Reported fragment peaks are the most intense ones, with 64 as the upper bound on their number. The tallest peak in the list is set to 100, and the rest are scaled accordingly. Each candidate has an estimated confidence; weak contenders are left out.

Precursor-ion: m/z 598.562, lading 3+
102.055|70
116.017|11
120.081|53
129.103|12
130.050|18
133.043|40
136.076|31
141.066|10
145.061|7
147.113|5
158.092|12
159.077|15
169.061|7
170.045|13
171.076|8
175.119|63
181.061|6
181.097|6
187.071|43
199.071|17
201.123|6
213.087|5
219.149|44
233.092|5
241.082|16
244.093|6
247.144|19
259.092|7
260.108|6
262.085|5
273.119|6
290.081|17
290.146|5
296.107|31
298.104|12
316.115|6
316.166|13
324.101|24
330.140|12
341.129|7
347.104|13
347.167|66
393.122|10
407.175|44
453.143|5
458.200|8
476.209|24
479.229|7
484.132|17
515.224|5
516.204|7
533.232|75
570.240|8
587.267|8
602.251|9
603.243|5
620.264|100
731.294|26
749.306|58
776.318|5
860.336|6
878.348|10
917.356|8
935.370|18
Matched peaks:
y1 +R 175.12
y2 +D 290.15
y3 +G 347.17
y4 +E 476.21
y5 +G 533.23
y6 +S 620.26
y7 +E 749.31
y8 +E 878.35
y9 +G 935.37
b2 +FV 247.14
b3 +C(cam) 407.18
b4 +Y 570.24
y1-NH3 158.09
y2-NH3 273.12
y3-NH3 330.14
y4-H2O 458.20
y5-H2O 515.22
y5-NH3 516.20
y6-H2O 602.25
y6-NH3 603.24
y7-H2O 731.29
y8-H2O 860.34
y9-H2O 917.36
a2 219.15
SG internal 145.06
EG-CO internal 159.08
EG-H2O internal 169.06
EG internal 187.07
EE-H2O internal 241.08
GEG internal 244.09
EE internal 259.09
VC(cam) internal 260.11
C(cam)E-CO internal 262.09
C(cam)E internal 290.08
C(cam)Y-CO internal 296.11
EGE-H2O internal 298.10
EGE internal 316.12
C(cam)Y internal 324.10
C(cam)EG internal 347.10
YC(cam)E internal 453.14
C(cam)YC(cam) internal 484.13
imm. E 102.06
imm. F 120.08
imm. C(cam) 133.04
imm. Y 136.08
Leading candidate: FVC(cam)YC(cam)EGEESGEGDR
Estimated confidence: near certain
Modifications: carbamidomethylation on C3 and carbamidomethylation on C5
Formula: C72H104N20O30S2
Cleavages seen: 12 of 14
Species: Homo sapiens
Measured neutral mass: 1792.664 Da
Order taken from the database: F1-V2, C5-E6

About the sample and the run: Biological source: Homo sapiens. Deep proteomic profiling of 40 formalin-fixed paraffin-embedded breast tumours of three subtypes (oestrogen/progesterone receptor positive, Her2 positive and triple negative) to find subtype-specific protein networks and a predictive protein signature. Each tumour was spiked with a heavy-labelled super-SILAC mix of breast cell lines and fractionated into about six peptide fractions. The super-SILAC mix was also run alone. Sample details: material: breast tumour tissue (FFPE) spiked with super-SILAC mix. The peptides come from proteins digested with trypsin. Precursor fragmentation: HCD.